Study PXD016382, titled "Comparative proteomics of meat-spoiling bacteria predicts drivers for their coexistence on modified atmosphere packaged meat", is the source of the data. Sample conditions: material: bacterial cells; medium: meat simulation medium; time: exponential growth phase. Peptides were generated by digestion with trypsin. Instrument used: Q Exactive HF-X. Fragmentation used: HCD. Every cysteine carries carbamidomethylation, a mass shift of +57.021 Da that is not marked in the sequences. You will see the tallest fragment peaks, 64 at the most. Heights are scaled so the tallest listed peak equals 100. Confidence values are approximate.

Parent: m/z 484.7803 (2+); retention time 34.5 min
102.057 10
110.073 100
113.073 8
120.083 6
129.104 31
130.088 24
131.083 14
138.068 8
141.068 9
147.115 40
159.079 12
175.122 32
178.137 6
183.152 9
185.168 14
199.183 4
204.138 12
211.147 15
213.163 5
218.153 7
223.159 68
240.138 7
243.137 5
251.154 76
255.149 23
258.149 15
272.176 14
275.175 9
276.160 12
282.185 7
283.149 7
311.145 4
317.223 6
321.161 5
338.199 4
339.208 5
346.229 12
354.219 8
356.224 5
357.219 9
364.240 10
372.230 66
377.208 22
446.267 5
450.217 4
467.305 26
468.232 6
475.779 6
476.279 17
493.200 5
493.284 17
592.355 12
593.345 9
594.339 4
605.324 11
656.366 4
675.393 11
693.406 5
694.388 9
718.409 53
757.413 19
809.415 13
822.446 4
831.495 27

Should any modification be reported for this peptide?
None.

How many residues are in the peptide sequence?
Number of residues: 8.

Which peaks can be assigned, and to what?
147.115 y1 +K; 276.160 y2 +E; 377.208 y3 +T; 476.279 y4 +V; 605.324 y5 +E; 718.409 y6 +I; 831.495 y7 +L; 251.154 b2 +HL; 364.240 b3 +I; 493.284 b4 +E; 592.355 b5 +V; 693.406 b6 +T; 822.446 b7 +E; 129.104 y1-H2O; 130.088 y1-NH3; 258.149 y2-H2O; 346.229 b3-H2O; 675.393 b6-H2O; 338.199 b6-H2O 2+; 223.159 a2; 475.779 p-H2O 2+; 243.137 int IE; 356.224 int LIE; 102.057 imm. E; 110.073 imm. H

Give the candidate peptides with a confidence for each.
HLIEVTEK 99%

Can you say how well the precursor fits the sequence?
That is an error of +12.6 ppm, since the calculated m/z is 484.7742.

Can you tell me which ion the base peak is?
The peak at m/z 110.073 belongs to imm. H, i.e. the immonium ion of histidine.

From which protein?
Large ribosomal subunit protein uL30 (rpmD, A0A1D2L5G8, Brochothrix thermosphacta), residues 53 to 60.